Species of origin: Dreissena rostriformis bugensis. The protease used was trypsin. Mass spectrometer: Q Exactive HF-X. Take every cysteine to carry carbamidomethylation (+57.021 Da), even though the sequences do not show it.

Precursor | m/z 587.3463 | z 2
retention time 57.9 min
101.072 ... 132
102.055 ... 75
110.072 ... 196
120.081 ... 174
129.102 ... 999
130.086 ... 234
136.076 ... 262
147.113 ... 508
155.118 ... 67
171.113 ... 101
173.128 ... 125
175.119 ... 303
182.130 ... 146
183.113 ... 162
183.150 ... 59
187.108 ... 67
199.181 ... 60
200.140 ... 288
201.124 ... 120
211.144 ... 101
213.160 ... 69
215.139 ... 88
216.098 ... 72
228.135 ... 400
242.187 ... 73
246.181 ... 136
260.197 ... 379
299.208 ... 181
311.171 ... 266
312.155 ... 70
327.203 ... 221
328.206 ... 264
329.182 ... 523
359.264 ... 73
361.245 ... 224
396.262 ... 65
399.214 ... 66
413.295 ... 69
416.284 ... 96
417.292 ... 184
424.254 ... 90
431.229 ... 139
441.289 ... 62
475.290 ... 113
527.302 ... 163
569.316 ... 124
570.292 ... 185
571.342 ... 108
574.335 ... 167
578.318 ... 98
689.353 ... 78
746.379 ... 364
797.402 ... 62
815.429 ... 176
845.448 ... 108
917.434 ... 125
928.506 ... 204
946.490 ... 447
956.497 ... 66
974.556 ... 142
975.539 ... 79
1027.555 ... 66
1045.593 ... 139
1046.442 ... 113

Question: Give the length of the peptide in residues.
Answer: It has 11 residues.

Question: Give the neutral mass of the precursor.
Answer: It comes to 1172.678 Da, via (m/z − 1.00728) × 2.

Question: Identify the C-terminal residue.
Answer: The residue is lysine (K).

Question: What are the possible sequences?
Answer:
  KASQDLTALVK: secure

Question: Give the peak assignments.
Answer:
- 147.113: y1
- 246.181: y2
- 359.264: y3
- 974.556: y9
- 1045.593: y10
- 200.140: b2
- 815.429: b8
- 928.506: b9
- 129.102: y1-18
- 130.086: y1-17
- 182.130: b2-18
- 183.113: b2-17
- 399.214: b8-18^2
- 101.072: imm Q

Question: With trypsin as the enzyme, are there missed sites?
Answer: It contains 1, located after K1.

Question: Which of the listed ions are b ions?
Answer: b2, b8 and b9.

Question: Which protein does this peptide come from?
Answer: Translation elongation factor EF1B beta/delta subunit guanine nucleotide exchange domain-containing protein (DPMN_124029, A0A9D4GVE3, Dreissena polymorpha), residues 98 to 108.